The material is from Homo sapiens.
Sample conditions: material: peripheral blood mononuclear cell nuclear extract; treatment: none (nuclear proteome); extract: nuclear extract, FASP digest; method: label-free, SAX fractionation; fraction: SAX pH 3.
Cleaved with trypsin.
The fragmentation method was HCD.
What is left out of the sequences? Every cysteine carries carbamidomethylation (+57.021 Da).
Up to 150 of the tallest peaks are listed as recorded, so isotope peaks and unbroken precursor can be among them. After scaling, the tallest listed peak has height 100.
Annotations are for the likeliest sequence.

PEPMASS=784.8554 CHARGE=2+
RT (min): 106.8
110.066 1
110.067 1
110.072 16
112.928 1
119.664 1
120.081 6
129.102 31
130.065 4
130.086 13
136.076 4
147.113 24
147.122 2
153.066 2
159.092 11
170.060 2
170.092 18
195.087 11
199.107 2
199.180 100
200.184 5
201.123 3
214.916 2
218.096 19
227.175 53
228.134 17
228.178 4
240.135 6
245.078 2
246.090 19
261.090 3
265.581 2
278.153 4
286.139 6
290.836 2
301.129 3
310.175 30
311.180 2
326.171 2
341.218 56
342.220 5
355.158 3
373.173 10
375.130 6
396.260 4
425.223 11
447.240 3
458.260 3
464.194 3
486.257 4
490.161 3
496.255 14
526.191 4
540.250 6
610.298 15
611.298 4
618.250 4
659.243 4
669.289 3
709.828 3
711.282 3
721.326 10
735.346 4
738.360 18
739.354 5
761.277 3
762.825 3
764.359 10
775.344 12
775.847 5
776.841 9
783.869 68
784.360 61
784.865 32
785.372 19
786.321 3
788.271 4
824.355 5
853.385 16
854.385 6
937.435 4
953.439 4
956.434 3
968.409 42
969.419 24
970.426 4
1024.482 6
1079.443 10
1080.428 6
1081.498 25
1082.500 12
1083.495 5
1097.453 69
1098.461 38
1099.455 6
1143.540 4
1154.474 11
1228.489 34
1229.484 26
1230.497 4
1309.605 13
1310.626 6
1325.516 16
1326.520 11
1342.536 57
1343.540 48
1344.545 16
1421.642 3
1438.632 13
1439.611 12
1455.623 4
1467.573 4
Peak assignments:
147.113 y1
310.175 y2
496.255 y3
610.298 y4
738.360 y5
853.385 y6
968.409 y7
1097.453 y8
1228.489 y9
1342.536 y10
1455.623 y11
227.175 b2
341.218 b3
129.102 y1-H2O
130.086 y1-NH3
721.326 y5-NH3
1079.443 y8-H2O
1080.428 y8-NH3
1325.516 y10-NH3
199.180 a2
218.096 internal NM-CO
228.134 internal LN
245.078 internal ED
246.090 internal NM
261.090 internal ME
301.129 internal NW
375.130 internal NME
464.194 internal NWY
490.161 internal NMED
136.076 imm. Y
159.092 imm. W
200.184 a2 13C
228.178 b2 13C
311.180 y2 13C
342.220 b3 13C
611.298 y4 13C
854.385 y6 13C
969.419 y7 13C
970.426 y7 13C2
1098.461 y8 13C
1099.455 y8 13C2
1229.484 y9 13C
1230.497 y9 13C2
1326.520 y10-NH3 13C
1343.540 y10 13C
1344.545 y10 13C2
Best candidate: ILNMEDDQNWYK
Estimated confidence: almost certain
PTMs: none | Elemental formula: C69H101N17O23S | Precursor mass error: -0.9 ppm | Share of listed intensity explained: 63% | Bonds covered: 11 of 11 | Observed mass: 1567.696 Da | Order not shown by the fragments: none
Likely also present: KEDLGAGNLEDFMK (2+), giving y2 278.153, b3 373.173, y3 425.223, b4 486.257, y4 540.250, y5 669.289, y8 953.439, y9 1024.482, y10 1081.498, y12 1309.605